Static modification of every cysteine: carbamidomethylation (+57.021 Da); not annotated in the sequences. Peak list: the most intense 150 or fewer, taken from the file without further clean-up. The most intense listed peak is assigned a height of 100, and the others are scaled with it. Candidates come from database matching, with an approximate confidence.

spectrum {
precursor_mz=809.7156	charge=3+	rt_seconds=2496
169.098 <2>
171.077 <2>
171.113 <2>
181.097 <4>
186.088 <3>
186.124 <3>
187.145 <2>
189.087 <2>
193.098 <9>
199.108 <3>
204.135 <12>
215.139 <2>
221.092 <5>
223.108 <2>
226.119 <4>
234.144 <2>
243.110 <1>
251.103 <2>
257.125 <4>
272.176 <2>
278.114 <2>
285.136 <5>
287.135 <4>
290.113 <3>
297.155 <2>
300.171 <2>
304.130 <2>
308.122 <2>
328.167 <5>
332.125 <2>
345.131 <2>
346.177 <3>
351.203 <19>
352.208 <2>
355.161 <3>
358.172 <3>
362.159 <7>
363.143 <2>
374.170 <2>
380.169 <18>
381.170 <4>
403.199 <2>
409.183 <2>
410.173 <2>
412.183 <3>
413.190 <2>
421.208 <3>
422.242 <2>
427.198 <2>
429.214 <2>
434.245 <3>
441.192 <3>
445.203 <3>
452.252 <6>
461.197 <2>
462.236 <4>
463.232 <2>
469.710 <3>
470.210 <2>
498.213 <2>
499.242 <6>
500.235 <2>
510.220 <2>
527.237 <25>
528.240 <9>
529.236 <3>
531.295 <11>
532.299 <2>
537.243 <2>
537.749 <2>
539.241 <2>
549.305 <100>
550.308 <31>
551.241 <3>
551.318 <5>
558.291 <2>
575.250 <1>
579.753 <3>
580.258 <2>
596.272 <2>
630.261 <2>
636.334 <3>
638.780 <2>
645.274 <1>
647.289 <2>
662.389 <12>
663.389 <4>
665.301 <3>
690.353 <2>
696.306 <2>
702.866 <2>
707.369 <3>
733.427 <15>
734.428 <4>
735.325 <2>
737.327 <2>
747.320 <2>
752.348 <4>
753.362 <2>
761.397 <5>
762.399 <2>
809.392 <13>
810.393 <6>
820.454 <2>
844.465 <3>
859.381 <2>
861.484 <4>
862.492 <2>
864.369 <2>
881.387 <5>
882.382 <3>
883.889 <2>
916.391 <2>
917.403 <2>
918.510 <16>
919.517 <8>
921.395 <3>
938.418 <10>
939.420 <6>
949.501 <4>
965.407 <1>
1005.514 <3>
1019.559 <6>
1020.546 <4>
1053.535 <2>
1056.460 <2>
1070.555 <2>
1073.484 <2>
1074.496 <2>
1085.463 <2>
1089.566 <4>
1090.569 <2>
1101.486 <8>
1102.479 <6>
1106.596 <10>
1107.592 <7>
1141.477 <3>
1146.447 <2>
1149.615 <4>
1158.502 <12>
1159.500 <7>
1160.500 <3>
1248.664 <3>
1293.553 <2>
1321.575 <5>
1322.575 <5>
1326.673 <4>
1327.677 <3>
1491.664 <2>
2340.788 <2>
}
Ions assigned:
  204.135 y2
  351.203 y3
  452.252 y4
  549.305 y5
  662.389 y6
  733.427 y7
  861.484 y8
  918.510 y9
  1019.559 y10
  1106.596 y11
  1326.673 y13
  243.110 b2
  380.169 b3
  527.237 b4
  752.348 b6
  881.387 b7
  938.418 b8
  469.710 b8 2+
  1101.486 b9
  551.241 b9 2+
  1158.502 b10
  579.753 b10 2+
  1321.575 b11
  186.124 y2-H2O
  434.245 y4-H2O
  531.295 y5-H2O
  844.465 y8-NH3
  422.242 y8-H2O 2+
  1089.566 y11-NH3
  362.159 b3-H2O
  363.143 b3-NH3
  735.325 b6-NH3
  864.369 b7-NH3
  921.395 b8-NH3
  461.197 b8-NH3 2+
  1141.477 b10-NH3
  499.242 a4
  1073.484 a9
  171.077 int ST-H2O
  171.113 int PT-CO
  181.097 int PT-H2O
  186.088 int GQ
  189.087 int ST
  193.098 int GY-CO
  199.108 int PT
  221.092 int GY
  223.108 int YS-CO
  226.119 int PQ
  251.103 int YS
  257.125 int GQA
  278.114 int GYG
  285.136 int HF
  287.135 int TGQ
  290.113 int GYS-H2O
  308.122 int GYS
  328.167 int PTF-H2O
  346.177 int PTF
  355.161 int PQE
  358.172 int TGQA
  374.170 int STGQ
  403.199 int PTFG
  412.183 int PQEG
  575.250 int PQEGY
  352.208 y3 isotope
  381.170 b3 isotope
  470.210 b8 2+ isotope
  528.240 b4 isotope
  532.299 y5-H2O isotope
  550.308 y5 isotope
  580.258 b10 2+ isotope
  663.389 y6 isotope
  734.428 y7 isotope
  862.492 y8 isotope
  919.517 y9 isotope
  939.420 b8 isotope
  1074.496 a9 isotope
  1090.569 y11-NH3 isotope
  1107.592 y11 isotope
  1159.500 b10 isotope
  1160.500 b10 2nd isotope
  1322.575 b11 isotope
  1327.677 y13 isotope
What it could be:
  NQHFPQEGYGYSTGQAIPTFGK (confident)
Mods: none | Calculated mass: 2426.1291 Da | Precursor error: -1.7 ppm | Backbone bonds with an ion: 18 of 21 | Observed mass: 2426.125 Da

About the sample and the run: Source species: Fusarium graminearum. Experimental condition: extract: stress granule-enriched fraction. The digestion used trypsin. What were the spectra measured on? Q Exactive.